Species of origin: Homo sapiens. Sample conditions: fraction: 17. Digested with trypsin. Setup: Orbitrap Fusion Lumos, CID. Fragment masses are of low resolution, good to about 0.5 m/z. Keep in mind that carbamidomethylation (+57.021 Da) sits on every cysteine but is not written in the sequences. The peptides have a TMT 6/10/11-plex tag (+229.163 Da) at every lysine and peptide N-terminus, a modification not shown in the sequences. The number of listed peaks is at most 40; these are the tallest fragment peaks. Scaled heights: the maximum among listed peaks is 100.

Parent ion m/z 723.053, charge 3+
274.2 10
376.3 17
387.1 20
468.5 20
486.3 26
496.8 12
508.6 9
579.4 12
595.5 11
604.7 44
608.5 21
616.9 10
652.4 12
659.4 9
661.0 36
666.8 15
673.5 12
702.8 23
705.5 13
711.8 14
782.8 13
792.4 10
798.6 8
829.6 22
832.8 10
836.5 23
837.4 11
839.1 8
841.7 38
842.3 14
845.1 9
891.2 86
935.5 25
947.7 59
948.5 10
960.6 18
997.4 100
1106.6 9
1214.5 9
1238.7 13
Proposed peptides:
- LIGCYVGNTMEDVVLVR | 99%
Formula: C92[13C]4H160N23[15N]O28S2; Theoretical neutral mass: 2166.1380 Da; Backbone bonds with an ion: 11 of 16; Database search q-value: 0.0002; Source protein: Ethanolamine kinase 1 (ETNK1, Q9HBU6); Observed mass: 2166.137 Da; Residues whose order the peaks leave open: L1-C4, G7-N8, E11-D12
Annotated peaks: y2 274.2, y3 387.1, b6^2 or y4-18 468.5, y4 486.3, y10-18^2 579.4, b9-18^2 595.5, b9^2 604.7, y11^2 616.9, b10-18^2 661.0, y12^2 666.8, b4 673.5, b12^2 792.4, y7 829.6, b5 836.5, b5 13C 837.4, b13^2 841.7, b14^2 891.2, b6 935.5, b15^2 947.7, y8 960.6, b16^2 997.4, b8 1106.6